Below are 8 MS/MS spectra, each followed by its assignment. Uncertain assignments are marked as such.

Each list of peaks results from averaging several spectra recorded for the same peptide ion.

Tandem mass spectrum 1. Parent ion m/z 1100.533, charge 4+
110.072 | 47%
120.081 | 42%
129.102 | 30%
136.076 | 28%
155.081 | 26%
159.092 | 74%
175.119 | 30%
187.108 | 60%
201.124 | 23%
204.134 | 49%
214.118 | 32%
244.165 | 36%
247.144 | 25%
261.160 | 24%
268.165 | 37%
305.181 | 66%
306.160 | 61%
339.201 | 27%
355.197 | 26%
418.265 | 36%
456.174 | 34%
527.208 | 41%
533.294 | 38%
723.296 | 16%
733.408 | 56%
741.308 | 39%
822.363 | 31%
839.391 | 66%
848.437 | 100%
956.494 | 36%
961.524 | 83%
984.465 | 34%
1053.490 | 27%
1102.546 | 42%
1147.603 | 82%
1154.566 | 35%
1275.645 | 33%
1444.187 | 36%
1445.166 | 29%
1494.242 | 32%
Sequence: DVPDENAVN[+0.9840]VMLDPGLAFGTGTHPTTSLC[+57.0215]LQWLDSLDLTGK
Reliability: very likely
Next best: none close
Modifications: deamidation on N9 and carbamidomethylation on C29 | Calculated monoisotopic mass: 4398.1036 Da | Protein: Ribosomal protein L11 methyltransferase (prmA, P0A8T1) | Species: Escherichia coli
Assignments: 204.134 -> y2, 305.181 -> y3, 418.265 -> y4, 533.294 -> y5, 733.408 -> y7, 848.437 -> y8, 961.524 -> y9, 1147.603 -> y10, 1275.645 -> y11, 741.308 -> b7, 129.102 -> y1-H2O, 201.124 -> y4-NH3^2+, 723.296 -> b7-H2O, 822.363 -> b8-H2O, 187.108 -> a2, 155.081 -> int PG, 268.165 -> int PGL, 339.201 -> int PGLA, 456.174 -> int PDEN, 527.208 -> int PDENA, 110.072 -> immonium H, 120.081 -> immonium F, 159.092 -> immonium W

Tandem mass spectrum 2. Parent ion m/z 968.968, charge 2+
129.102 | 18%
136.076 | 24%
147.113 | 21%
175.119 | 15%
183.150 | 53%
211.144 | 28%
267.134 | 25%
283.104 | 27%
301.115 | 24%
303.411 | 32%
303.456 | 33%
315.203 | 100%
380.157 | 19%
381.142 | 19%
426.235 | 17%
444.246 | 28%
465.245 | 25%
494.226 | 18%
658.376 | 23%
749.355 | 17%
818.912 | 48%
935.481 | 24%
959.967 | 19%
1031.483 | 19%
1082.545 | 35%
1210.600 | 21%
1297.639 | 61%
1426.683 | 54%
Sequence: EGNPIESQFNYTLEPAK
Reliability: near certain
Next best: none close
Modifications: none | Calculated monoisotopic mass: 1935.9214 Da
Assignments: 147.113 -> y1, 315.203 -> y3, 444.246 -> y4, 658.376 -> y6, 935.481 -> y8, 1082.545 -> y9, 1210.600 -> y10, 1297.639 -> y11, 1426.683 -> y12, 818.912 -> y14^2+, 301.115 -> b3, 129.102 -> y1-H2O, 426.235 -> y4-H2O, 283.104 -> b3-H2O, 380.157 -> b4-H2O, 381.142 -> b4-NH3, 494.226 -> b5-NH3, 959.967 -> precursor-H2O^2+, 183.150 -> int PI-CO, 211.144 -> int PI, 136.076 -> immonium Y

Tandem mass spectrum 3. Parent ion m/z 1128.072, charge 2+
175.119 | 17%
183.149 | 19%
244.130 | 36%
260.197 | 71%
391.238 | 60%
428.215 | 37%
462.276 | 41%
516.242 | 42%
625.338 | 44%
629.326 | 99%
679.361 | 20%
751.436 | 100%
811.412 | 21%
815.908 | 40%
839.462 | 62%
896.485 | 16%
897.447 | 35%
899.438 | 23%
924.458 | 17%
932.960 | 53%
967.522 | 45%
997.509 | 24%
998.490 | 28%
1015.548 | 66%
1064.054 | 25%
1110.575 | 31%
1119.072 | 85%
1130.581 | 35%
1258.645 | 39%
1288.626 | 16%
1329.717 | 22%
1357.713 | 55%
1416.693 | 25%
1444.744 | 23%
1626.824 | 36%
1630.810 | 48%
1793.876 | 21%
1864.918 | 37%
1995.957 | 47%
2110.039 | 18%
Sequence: ERTELPIGAYQVSGEYAMIK
Reliability: very likely
Next best: none close
Modifications: none | Calculated monoisotopic mass: 2254.1304 Da | Protein: Delta-aminolevulinic acid dehydratase (hemB, P0ACB2) | Species: Escherichia coli
Assignments: 260.197 -> y2, 391.238 -> y3, 462.276 -> y4, 625.338 -> y5, 997.509 -> y9, 1288.626 -> y11, 1416.693 -> y13, 1626.824 -> y15, 516.242 -> b4, 629.326 -> b5, 839.462 -> b7, 896.485 -> b8, 967.522 -> b9, 1130.581 -> b10, 1258.645 -> b11, 1357.713 -> b12, 679.361 -> b12^2+, 1444.744 -> b13, 1630.810 -> b15, 815.908 -> b15^2+, 1793.876 -> b16, 897.447 -> b16^2+, 1864.918 -> b17, 932.960 -> b17^2+, 1995.957 -> b18, 1329.717 -> a12, 1119.072 -> precursor-H2O^2+, 244.130 -> int VSG

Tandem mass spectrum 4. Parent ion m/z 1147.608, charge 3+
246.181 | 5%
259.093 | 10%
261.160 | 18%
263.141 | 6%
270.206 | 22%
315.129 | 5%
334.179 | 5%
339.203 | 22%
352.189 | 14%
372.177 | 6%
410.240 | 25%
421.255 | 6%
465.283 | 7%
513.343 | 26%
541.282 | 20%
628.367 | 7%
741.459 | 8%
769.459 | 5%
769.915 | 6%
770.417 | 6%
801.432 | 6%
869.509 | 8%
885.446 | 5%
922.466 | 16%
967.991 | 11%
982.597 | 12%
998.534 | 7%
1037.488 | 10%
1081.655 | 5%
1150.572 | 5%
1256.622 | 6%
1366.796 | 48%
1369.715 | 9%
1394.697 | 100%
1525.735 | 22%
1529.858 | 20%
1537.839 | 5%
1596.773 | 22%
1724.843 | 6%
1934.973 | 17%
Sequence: EELPQFN[+0.9840]SPTILLAEN[+0.9840]IYPSTVLQLDPAVVK
Reliability: very likely
Next best: none close
Modifications: deamidation on N7 and deamidation on N16 | Calculated monoisotopic mass: 3439.8014 Da | Protein: PEP-dependent dihydroxyacetone kinase, phosphoryl donor subunit DhaM (dhaM, P37349) | Species: Escherichia coli
Assignments: 246.181 -> y2, 513.343 -> y5, 628.367 -> y6, 869.509 -> y8, 982.597 -> y9, 1081.655 -> y10, 1366.796 -> y13, 1529.858 -> y14, 259.093 -> b2, 372.177 -> b3, 339.203 -> int LPQ

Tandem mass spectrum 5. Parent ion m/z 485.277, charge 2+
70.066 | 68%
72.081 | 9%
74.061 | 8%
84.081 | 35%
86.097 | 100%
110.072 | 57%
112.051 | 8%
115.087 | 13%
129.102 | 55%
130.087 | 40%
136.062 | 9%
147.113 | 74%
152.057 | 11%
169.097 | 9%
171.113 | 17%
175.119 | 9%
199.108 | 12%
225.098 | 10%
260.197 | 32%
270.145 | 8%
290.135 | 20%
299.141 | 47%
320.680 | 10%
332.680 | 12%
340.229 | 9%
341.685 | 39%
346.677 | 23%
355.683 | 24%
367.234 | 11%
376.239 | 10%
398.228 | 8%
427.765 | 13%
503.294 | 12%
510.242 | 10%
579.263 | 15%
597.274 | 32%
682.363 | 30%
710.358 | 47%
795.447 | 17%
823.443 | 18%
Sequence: DRTHSIIK
Reliability: near certain
Next best: none close
Modifications: none | Calculated monoisotopic mass: 968.5403 Da | Protein: 5,10-methylenetetrahydrofolate reductase (metF, P0AEZ1) | Species: Escherichia coli
Assignments: 147.113 -> y1, 260.197 -> y2, 427.765 -> y7^2+, 510.242 -> b4, 597.274 -> b5, 299.141 -> b5^2+, 710.358 -> b6, 355.683 -> b6^2+, 823.443 -> b7, 129.102 -> y1-H2O, 130.087 -> y1-NH3, 579.263 -> b5-H2O, 290.135 -> b5-H2O^2+, 346.677 -> b6-H2O^2+, 682.363 -> a6, 795.447 -> a7, 225.098 -> int HS, 74.061 -> immonium T, 84.081 -> immonium K-NH3, 86.097 -> immonium L/I, 110.072 -> immonium H

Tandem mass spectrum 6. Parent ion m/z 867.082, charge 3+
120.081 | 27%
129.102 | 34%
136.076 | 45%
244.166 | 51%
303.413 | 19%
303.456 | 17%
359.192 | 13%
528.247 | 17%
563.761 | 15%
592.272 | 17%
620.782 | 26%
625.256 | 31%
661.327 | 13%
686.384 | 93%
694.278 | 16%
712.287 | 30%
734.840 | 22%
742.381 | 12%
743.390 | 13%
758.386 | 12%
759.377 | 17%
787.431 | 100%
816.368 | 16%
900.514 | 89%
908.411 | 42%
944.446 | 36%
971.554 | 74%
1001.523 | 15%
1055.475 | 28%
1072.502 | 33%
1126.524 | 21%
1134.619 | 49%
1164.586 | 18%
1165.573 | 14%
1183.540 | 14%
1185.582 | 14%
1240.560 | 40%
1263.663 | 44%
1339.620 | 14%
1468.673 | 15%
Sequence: DQSKIYNYDSSLLQSDYSGLFR
Reliability: toss-up
Next best: none close
Assignments: 742.381 -> y6, 944.446 -> y8, 1072.502 -> y9, 1185.582 -> y10, 1055.475 -> y9-NH3, 528.247 -> y9-NH3^2+, 1126.524 -> y19-NH3^2+, 359.192 -> b6-H2O^2+, 120.081 -> immonium F, 136.076 -> immonium Y

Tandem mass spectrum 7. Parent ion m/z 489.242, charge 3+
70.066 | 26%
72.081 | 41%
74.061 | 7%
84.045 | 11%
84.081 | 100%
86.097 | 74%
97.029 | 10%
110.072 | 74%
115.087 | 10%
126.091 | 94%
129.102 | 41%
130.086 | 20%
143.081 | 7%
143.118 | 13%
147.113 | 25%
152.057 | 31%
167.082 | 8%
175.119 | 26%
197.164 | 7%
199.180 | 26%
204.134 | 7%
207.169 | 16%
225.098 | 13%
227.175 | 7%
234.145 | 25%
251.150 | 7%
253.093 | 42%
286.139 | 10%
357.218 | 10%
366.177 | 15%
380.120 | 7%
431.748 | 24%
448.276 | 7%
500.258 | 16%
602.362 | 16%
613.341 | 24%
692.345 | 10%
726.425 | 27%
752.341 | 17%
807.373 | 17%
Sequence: EDSRLITSSSADGK
Reliability: toss-up
Next best: none close
Assignments: 147.113 -> y1, 74.061 -> y1^2+, 204.134 -> y2, 752.341 -> y8, 129.102 -> y1-H2O, 130.086 -> y1-NH3, 84.045 -> immonium E-H2O, 84.081 -> immonium K-NH3, 86.097 -> immonium L/I

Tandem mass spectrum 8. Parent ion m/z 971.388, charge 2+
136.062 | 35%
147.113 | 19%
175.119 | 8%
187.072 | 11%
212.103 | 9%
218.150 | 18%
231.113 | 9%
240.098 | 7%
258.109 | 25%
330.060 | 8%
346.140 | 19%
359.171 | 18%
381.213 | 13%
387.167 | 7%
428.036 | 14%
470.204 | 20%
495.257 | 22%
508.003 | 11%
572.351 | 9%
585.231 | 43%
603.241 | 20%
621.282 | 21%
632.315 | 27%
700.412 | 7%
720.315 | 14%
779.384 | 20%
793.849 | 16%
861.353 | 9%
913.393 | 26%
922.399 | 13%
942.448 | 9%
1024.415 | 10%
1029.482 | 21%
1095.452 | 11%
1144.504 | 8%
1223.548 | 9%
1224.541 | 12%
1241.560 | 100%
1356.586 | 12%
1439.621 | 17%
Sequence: EGAFT[+79.9663]DPDSYFHNYAK
Reliability: near certain
Next best: none close
Modifications: phosphorylation on T5 | Calculated monoisotopic mass: 1940.7618 Da | Protein: Pantothenate kinase (coaA, P0A6I3) | Species: Escherichia coli
Assignments: 147.113 -> y1, 218.150 -> y2, 381.213 -> y3, 495.257 -> y4, 632.315 -> y5, 779.384 -> y6, 942.448 -> y7, 1029.482 -> y8, 1144.504 -> y9, 1241.560 -> y10, 621.282 -> y10^2+, 1356.586 -> y11, 187.072 -> b2, 258.109 -> b3, 1223.548 -> y10-H2O, 1224.541 -> y10-NH3, 1439.621 -> y12-H3PO4, 720.315 -> y12-H3PO4^2+, 793.849 -> y13-H3PO4^2+, 240.098 -> b3-H2O, 387.167 -> b4-H2O, 603.241 -> b6-H3PO4, 922.399 -> precursor-H3PO4^2+

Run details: Species of origin: Escherichia coli. Fragment ions were generated by HCD.